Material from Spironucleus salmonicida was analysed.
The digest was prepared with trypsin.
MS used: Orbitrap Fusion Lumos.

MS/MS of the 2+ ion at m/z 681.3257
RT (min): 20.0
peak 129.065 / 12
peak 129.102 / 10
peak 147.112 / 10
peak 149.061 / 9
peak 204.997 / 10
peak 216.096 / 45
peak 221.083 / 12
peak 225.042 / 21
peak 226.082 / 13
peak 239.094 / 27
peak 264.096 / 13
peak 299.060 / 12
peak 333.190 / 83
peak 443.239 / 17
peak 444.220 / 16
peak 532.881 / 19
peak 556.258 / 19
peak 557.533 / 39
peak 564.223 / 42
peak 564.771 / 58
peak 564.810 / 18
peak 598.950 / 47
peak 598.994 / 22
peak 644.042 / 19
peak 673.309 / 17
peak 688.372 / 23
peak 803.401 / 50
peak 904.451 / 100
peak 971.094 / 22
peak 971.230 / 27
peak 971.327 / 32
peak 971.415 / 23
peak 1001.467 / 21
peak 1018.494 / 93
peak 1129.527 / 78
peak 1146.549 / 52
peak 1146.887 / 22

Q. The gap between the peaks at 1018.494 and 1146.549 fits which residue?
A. The gap comes to 128.055. The residue that fits is glutamine (Q), residue mass 128.059.

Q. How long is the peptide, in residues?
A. The peptide has 11 residues.

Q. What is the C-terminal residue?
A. K = lysine.

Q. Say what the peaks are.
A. 147.112 [y1 +K], 333.190 [y2 +W], 688.372 [y5 +NLQ], 803.401 [y6 +D], 904.451 [y7 +T], 1018.494 [y8 +N], 1146.549 [y9 +Q], 216.096 [b2 +TN], 129.102 [y1-H2O], 443.239 [y3-H2O], 444.220 [y3-NH3], 1001.467 [y8-NH3], 1129.527 [y9-NH3], 564.771 [y9-H2O^2]

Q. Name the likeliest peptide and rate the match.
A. TNQNTDNLQWK
Assignment confidence: confident, 99%